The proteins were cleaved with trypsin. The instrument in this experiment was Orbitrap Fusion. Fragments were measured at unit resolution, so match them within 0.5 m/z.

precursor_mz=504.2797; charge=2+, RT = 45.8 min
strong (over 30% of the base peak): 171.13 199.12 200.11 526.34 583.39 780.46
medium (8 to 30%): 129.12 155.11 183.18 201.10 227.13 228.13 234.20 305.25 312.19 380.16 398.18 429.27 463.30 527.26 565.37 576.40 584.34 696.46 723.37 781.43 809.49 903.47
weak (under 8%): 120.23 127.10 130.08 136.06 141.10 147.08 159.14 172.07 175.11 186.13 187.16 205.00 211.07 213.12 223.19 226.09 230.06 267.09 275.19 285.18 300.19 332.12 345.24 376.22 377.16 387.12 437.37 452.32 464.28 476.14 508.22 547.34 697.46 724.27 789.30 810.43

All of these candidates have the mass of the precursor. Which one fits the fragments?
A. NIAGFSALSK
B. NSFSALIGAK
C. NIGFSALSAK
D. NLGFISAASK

The answer is D. Count the b and y ions that match: 4 for A, 2 for B, 7 for C and 10 for D.

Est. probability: 99%
Interpreted peaks:
a2: 200.11
y8: 780.46
y5: 463.30
b2: 228.13
y6: 576.40
y2: 234.20
y1-H2O: 129.12
y8 M+1: 781.43
y3: 305.25
y7: 723.37
y4: 376.22
y1: 147.08
b3-H2O: 267.09
b2-NH3: 211.07
b3: 285.18
y7 M+1: 724.27
F immonium: 120.23
y5 M+1: 464.28